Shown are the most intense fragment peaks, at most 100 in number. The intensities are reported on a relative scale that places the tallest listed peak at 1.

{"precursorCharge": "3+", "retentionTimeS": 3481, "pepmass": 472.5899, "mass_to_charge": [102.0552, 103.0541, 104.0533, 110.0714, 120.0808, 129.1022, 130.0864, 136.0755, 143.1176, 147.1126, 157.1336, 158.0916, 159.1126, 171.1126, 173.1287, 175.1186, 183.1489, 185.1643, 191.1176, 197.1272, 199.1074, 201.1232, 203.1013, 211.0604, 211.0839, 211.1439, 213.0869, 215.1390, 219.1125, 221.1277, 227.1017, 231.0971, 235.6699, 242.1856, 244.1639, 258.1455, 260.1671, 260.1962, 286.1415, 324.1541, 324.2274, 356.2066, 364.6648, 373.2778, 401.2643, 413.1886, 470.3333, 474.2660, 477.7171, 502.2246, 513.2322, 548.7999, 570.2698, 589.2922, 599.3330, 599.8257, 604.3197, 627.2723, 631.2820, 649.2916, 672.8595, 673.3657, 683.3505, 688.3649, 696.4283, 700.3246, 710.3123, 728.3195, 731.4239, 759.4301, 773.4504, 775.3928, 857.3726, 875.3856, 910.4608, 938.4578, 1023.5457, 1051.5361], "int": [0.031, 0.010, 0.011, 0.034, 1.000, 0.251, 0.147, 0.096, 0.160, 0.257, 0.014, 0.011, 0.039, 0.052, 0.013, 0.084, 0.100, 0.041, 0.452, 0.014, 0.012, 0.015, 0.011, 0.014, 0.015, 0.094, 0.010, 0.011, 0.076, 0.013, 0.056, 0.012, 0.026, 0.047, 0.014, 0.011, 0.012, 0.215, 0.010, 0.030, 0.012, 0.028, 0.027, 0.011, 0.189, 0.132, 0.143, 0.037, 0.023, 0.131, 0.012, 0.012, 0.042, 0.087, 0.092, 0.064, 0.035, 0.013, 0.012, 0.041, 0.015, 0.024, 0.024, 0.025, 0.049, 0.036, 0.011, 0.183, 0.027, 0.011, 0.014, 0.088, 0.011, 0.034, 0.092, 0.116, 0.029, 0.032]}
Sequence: AFTERDPEPIIK
Match probability: 99%
Calculated mass: 1414.7456 Da
Error: +1.6 ppm
Bond coverage: 8 of 11
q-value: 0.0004
Order not shown by the fragments: E4-D6, P7-E8
Fragment ions: 102.0552 imm E; 120.0808 imm F; 129.1022 y1-H2O; 130.0864 y1-NH3; 147.1126 y1; 183.1489 internal PI-CO; 191.1176 a2; 199.1074 internal PE-CO; 203.1013 internal TE-CO; 211.1439 internal PI; 213.0869 internal DP; 219.1125 b2; 227.1017 internal PE; 231.0971 internal TE; 235.6699 y4^2+; 242.1856 y2-H2O; 260.1962 y2; 324.1541 internal PEP; 324.2274 internal PII; 373.2778 y3; 470.3333 y4; 502.2246 internal TERD; 513.2322 b9-H2O^2+; 548.7999 y9^2+; 570.2698 b10-NH3^2+; 672.8595 y11^2+; 673.3657 y11^2+ M+1; 696.4283 y6

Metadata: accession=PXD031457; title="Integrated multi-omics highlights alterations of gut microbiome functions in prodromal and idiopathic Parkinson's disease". Conditions of this sample: organism: human gut metagenome; material: feces. The proteins underwent trypsin digestion. Measurements were performed with Q Exactive HF as the instrument.